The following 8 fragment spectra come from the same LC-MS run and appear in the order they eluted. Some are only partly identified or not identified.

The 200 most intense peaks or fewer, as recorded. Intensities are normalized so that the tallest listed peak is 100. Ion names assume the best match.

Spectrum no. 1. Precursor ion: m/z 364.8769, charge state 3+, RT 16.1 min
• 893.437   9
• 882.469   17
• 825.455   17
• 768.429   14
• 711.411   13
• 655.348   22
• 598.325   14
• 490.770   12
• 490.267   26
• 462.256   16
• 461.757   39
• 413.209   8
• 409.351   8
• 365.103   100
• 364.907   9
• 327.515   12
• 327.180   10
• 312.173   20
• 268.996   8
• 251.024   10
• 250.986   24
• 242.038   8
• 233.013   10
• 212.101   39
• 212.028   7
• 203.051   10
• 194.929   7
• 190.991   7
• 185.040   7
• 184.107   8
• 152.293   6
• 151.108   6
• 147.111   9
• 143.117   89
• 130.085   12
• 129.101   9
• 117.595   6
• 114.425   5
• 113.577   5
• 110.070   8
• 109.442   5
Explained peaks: 147.111 (y(1)); 413.209 (y(3)); 598.325 (y(5)); 711.411 (y(6)); 825.455 (y(7)); 461.757 (y(8)++); 129.101 (y(1)-H2O); 130.085 (y(1)-NH3); 143.117 (a(1)); 110.070 (imm(H)); 462.256 (y(8)++ iso1)
Leading candidate: [+57.0215]-LPNLGKHEK
Match confidence: unlikely, 35%
Close rivals: LPNLGK[+57.0215]HEK, unlikely, 35%

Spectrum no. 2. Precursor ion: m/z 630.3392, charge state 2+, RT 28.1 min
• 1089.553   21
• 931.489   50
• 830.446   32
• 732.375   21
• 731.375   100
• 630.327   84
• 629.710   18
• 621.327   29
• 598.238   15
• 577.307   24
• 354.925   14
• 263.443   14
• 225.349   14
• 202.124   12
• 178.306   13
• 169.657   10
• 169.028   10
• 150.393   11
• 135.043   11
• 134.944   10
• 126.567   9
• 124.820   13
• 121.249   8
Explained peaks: 731.375 (y(7)); 830.446 (y(8)); 931.489 (y(9)); 1089.553 (y(11)); 621.327 (p-H2O++); 732.375 (y(7) iso1)
Leading candidate: GLSATVTGGQK[+27.9949]GR
Match confidence: unlikely, 35%
Close rivals: n/a

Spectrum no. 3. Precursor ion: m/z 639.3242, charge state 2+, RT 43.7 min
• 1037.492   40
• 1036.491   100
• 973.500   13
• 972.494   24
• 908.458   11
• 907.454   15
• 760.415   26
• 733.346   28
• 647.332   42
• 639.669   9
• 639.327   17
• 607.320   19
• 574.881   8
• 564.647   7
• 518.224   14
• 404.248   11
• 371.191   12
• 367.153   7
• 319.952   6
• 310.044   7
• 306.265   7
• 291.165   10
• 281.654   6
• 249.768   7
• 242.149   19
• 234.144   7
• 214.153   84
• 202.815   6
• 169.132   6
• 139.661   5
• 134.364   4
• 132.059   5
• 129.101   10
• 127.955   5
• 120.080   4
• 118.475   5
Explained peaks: 234.144 (y(2)); 291.165 (y(3)); 404.248 (y(4)); 647.332 (y(7)); 760.415 (y(8)); 907.454 (y(9)); 1036.491 (y(10)); 242.149 (b(2)); 371.191 (b(3)); 518.224 (b(4)); 129.101 (y(1)-H2O); 972.494 (y(10)-CH4SO); 214.153 (a(2)); 607.320 (p-CH4SO++); 908.458 (y(9) iso1); 973.500 (y(10)-CH4SO iso1); 1037.492 (y(10) iso1)
Leading candidate: [+57.0215]-AIEM[+15.9949]LGGELGSK
Match confidence: possible, 60%
Close rivals: n/a

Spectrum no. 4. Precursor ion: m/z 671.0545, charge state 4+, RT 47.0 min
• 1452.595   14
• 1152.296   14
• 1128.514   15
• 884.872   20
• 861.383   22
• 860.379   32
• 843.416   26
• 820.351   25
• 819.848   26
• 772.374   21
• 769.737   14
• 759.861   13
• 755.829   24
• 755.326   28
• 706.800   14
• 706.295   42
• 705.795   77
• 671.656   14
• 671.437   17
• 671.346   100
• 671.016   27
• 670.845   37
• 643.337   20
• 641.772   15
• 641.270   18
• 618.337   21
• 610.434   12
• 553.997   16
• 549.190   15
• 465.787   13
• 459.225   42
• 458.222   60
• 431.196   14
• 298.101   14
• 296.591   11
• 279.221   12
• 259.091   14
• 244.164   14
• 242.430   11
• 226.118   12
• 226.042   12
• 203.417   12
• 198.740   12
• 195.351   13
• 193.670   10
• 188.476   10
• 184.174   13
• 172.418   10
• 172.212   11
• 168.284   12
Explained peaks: nothing assigned
Leading candidate: not identified

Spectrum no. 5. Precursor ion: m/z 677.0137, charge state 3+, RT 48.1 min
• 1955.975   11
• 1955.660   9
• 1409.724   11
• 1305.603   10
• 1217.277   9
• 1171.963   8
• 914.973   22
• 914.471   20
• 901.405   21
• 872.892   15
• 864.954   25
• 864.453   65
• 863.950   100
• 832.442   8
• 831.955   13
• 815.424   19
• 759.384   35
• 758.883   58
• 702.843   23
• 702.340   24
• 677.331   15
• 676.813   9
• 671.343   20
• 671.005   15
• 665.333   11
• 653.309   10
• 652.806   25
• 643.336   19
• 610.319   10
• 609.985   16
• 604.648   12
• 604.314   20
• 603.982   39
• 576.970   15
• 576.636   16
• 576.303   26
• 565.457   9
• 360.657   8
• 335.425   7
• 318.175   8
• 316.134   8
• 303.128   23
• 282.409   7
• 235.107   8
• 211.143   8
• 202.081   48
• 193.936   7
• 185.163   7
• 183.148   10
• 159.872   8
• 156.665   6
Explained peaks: 318.175 (y(2)); 643.336 (y(5)); 652.806 (y(11)++); 702.340 (y(12)++); 758.883 (y(13)++); 815.424 (y(14)++); 863.950 (y(15)++); 576.303 (y(15)+++); 914.471 (y(16)++); 609.985 (y(16)+++); 202.081 (b(2)); 303.128 (b(3)); 831.955 (y(15)-CH4SO++); 671.005 (p-H2O+++); 183.148 (internal-PI-CO); 211.143 (internal-PI); 576.636 (y(15)+++ iso1); 576.970 (y(15)+++ iso2); 610.319 (y(16)+++ iso1); 653.309 (y(11)++ iso1); 671.343 (p-H2O+++ iso1); 702.843 (y(12)++ iso1); 759.384 (y(13)++ iso1); 864.453 (y(15)++ iso1); 864.954 (y(15)++ iso2); 914.973 (y(16)++ iso1)
Leading candidate: SNTPILVDGKDVM[+15.9949]PEVNK[+57.0215]
Match confidence: unlikely, 20%
Close rivals: SNTPILVDGKDVM[+15.9949]PE[+57.0215]VNK, unlikely, 10%

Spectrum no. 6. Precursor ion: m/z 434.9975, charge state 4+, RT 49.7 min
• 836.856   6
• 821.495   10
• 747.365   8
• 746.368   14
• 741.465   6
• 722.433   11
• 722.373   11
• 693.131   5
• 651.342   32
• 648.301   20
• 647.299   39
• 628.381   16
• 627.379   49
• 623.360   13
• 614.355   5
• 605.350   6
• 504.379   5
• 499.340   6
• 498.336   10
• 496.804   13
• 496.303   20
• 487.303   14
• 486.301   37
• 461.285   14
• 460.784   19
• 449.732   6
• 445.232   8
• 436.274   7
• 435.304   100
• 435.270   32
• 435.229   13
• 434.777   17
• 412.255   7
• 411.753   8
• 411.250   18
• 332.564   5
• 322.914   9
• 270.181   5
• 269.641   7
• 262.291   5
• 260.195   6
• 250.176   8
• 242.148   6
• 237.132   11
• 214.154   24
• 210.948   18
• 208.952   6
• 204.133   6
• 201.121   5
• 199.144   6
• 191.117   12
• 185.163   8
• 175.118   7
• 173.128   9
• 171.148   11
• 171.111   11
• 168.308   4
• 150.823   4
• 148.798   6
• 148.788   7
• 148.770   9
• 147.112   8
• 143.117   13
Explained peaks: 147.112 (y(1)); 486.301 (y(4)); 623.360 (y(5)); 722.433 (y(6)); 821.495 (y(7)); 411.250 (y(7)++); 460.784 (y(8)++); 496.303 (y(9)++); 647.299 (b(6)); 746.368 (b(7)); 171.111 (a(2)); 270.181 (internal-VAV); 435.270 (internal-VVVH); 411.753 (y(7)++ iso1); 412.255 (y(7)++ iso2); 436.274 (internal-VVVH iso1); 461.285 (y(8)++ iso1); 487.303 (y(4) iso1); 496.804 (y(9)++ iso1); 648.301 (b(6) iso1); 747.365 (b(7) iso1)
Leading candidate: TPYLGDVAVVVHPGK[+57.0215]K
Match confidence: possible, 60%
Close rivals: TPYLGDVAVVVHPGKK[+57.0215], unlikely, 10%

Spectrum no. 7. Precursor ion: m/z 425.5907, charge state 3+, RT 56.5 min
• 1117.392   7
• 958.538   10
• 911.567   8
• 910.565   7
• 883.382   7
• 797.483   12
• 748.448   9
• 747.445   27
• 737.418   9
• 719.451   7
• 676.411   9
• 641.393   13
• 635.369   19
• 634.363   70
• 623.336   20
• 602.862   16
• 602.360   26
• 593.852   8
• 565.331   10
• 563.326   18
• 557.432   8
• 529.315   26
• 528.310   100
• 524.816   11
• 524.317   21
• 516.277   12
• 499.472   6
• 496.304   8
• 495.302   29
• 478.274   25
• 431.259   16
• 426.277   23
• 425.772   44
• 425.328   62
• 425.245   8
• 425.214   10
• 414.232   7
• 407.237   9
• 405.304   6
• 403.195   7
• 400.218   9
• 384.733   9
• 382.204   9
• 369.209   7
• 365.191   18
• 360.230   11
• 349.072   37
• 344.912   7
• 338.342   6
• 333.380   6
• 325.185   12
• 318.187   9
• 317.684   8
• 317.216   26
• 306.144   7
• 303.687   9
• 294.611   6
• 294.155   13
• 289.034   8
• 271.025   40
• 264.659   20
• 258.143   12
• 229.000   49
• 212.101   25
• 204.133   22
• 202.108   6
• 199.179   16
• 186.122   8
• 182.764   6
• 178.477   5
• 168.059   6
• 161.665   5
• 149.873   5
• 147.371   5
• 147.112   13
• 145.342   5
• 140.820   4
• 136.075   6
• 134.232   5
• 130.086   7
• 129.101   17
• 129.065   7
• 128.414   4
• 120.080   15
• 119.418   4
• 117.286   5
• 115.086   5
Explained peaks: 147.112 (y(1)); 204.133 (y(2)); 317.216 (y(3)); 431.259 (y(4)); 528.310 (y(5)); 264.659 (y(5)++); 641.393 (y(6)); 797.483 (y(7)); 910.565 (y(8)); 524.317 (y(9)++); 602.360 (y(11)++); 129.065 (b(2)); 365.191 (b(4)); 478.274 (b(5)); 634.363 (b(6)); 317.684 (b(6)++); 747.445 (b(7)); 958.538 (b(9)); 129.101 (y(1)-H2O); 130.086 (y(1)-NH3); 186.122 (y(2)-H2O); 414.232 (y(4)-NH3); 565.331 (y(10)-NH3++); 593.852 (y(11)-NH3++); 719.451 (a(7)); 212.101 (internal-PN); 294.155 (internal-GVH); 325.185 (internal-LPN); 382.204 (internal-PNLG); 407.237 (internal-HIK[+27.9949]); 524.816 (y(9)++ iso1); 529.315 (y(5) iso1); 602.862 (y(11)++ iso1); 635.369 (b(6) iso1); 748.448 (b(7) iso1)
Leading candidate: AGVHIK[+27.9949]LPNLGK
Match confidence: probable, 90%
Close rivals: n/a

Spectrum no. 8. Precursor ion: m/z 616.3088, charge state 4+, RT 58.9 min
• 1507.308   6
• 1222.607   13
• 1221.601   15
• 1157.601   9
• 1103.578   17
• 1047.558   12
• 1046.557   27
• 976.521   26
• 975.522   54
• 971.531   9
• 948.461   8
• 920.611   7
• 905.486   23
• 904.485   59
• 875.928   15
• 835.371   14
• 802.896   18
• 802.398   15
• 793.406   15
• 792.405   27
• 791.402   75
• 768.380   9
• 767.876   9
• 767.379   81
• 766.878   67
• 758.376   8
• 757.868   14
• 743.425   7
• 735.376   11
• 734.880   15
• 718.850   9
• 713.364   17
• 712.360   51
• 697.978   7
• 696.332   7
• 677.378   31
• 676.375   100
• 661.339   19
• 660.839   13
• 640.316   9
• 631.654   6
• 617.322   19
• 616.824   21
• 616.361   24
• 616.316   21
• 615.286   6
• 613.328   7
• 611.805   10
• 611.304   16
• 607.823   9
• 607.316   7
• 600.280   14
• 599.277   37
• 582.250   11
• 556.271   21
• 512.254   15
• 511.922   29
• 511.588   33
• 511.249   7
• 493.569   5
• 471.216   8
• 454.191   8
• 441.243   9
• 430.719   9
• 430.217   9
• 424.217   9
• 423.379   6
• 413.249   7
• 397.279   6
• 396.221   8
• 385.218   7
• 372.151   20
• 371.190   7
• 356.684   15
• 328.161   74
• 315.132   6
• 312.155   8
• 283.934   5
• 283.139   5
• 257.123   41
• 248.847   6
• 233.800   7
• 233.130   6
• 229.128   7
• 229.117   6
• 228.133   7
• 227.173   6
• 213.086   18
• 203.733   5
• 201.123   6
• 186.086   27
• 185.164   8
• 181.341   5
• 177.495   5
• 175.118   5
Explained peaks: 385.218 (y(3)); 613.328 (y(5)); 1221.601 (y(10)); 611.304 (y(10)++); 660.839 (y(11)++); 766.878 (y(13)++); 511.588 (y(13)+++); 802.398 (y(14)++); 186.086 (b(3)); 372.151 (b(4)); 471.216 (b(5)); 599.277 (b(6)); 712.360 (b(7)); 1157.601 (y(10)-CH4SO); 734.880 (y(13)-CH4SO++); 757.868 (y(13)-H2O++); 582.250 (b(6)-NH3); 312.155 (internal-PDV); 511.922 (y(13)+++ iso1); 512.254 (y(13)+++ iso2); 600.280 (b(6) iso1); 611.805 (y(10)++ iso1); 661.339 (y(11)++ iso1); 713.364 (b(7) iso1); 735.376 (y(13)-CH4SO++ iso1); 758.376 (y(13)-H2O++ iso1); 767.379 (y(13)++ iso1); 767.876 (y(13)++ iso2); 768.380 (y(13)++ iso3); 802.896 (y(14)++ iso1); 1222.607 (y(10) iso1)
Leading candidate: GGAE[+57.0215]VQIFAPDVPQM[+15.9949]HVIDHTK
Match confidence: likely, 65%
Close rivals: n/a

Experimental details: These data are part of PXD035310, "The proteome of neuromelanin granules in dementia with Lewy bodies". The sample was obtained from Homo sapiens. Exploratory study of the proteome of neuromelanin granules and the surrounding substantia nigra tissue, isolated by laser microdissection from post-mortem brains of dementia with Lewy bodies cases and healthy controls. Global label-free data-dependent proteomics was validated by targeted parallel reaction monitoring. The peptides result from digestion with trypsin. Tandem mass spectra were obtained on Orbitrap Fusion Lumos by means of HCD fragmentation.